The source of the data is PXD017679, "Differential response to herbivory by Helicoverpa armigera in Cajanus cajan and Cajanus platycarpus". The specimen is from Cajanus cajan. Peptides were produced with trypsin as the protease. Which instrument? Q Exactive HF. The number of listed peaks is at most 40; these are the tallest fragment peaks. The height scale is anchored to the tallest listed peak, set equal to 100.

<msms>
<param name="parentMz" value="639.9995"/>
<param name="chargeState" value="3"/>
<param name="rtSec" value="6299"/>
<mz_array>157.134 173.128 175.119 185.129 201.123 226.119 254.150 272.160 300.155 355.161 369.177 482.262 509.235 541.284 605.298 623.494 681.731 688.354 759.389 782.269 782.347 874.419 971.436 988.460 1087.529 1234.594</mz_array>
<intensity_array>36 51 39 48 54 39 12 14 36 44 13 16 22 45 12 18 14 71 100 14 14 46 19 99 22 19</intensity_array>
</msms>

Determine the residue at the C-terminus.
Residue: arginine (R).

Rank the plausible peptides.
LASLADLFVNDAFGTAHR - 0.99

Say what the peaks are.
157.134: a2 | 173.128: int SL-CO | 175.119: y1 | 185.129: b2 | 201.123: int SL | 254.150: b3-H2O | 272.160: b3 | 300.155: int LAD | 541.284: y5 | 688.354: y6 | 759.389: y7 | 874.419: y8 | 971.436: y9-NH3 | 988.460: y9 | 1087.529: y10 | 1234.594: y11